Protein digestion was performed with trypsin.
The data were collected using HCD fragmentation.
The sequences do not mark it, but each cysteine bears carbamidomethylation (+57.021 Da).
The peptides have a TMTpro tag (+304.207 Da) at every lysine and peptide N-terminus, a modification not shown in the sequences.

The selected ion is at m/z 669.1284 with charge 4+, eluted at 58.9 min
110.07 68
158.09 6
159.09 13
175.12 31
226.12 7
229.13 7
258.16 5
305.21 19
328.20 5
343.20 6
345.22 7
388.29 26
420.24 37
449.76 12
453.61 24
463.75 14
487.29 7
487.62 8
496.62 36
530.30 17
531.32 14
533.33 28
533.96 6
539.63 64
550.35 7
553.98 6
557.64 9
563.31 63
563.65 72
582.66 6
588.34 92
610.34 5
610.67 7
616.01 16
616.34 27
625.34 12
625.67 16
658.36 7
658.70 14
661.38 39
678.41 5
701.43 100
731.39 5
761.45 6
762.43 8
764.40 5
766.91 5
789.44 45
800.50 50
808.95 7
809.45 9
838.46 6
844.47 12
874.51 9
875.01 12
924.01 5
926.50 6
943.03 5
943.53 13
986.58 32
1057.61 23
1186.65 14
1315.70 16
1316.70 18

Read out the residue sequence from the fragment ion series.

Since the precursor at m/z 669.1284 has charge 4+, its neutral mass is 2672.484 Da.

Start at 19.018 (water plus a proton) and follow the y series from the C-terminus:
y1 175.12: +156.10 = R
y3 345.22: +170.10 = tentatively A + V, or G + L/I, order unknown
y5 531.32: +186.10 = tentatively S + V, order unknown
y6 588.34: +57.02 = G
y7 701.43: +113.09 = L/I
y8 800.50: +99.07 = V
y9 986.58: +186.08 = W
y10 1057.61: +71.03 = A
y11 1186.65: +129.04 = E
y12 1315.70: +129.05 = E
Subtracting the last y ion from MH+: 1357.79 = residues not identified by this step

b series, N-terminal end first, starting from the mass of a proton (1.007):
b1 420.24: +419.23 = D with the terminal +304.21
b2 533.33: +113.09 = L/I
b3 661.38: +128.05 = Q
b4 789.44: +128.06 = Q
b5 926.50: +137.06 = H

b 926.50 plus y 1315.70 differs from the neutral mass plus two protons by 432.30 = K(+304.21)

Sequence with mass gaps: DLQQHKEEAWVLG[186.10 Da][170.10 Da]R. L stands for leucine or isoleucine, which have the same mass.

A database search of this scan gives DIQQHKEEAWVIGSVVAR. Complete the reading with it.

186.10 Da is SV, whose residues add up to 186.100.
170.10 Da is VA, whose residues add up to 170.106.
Total: 2672.490 Da calculated, 2672.484 Da from the precursor.

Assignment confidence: 99%
Ions assigned: 175.12 y1; 345.22 y3; 531.32 y5; 588.34 y6; 701.43 y7; 800.50 y8; 986.58 y9; 1057.61 y10; 1186.65 y11; 1315.70 y12; 874.51 y13(2+); 943.03 y14(2+); 420.24 b1; 533.33 b2; 661.38 b3; 789.44 b4; 926.50 b5; 463.75 b5(2+); 453.61 b6(3+); 496.62 b7(3+); 808.95 b8(2+); 539.63 b8(3+); 844.47 b9(2+); 563.31 b9(3+); 625.34 b10(3+); 158.09 y1-NH3; 229.13 y2-NH3; 328.20 y3-NH3; 761.45 a4; 343.20 internal GSVV; 762.43 internal KEEA; 110.07 immonium H; 159.09 immonium W; 305.21 tag ion; 563.65 b9(3+) iso1; 625.67 b10(3+) iso1; 809.45 b8(2+) iso1; 875.01 y13(2+) iso1; 1316.70 y12 iso1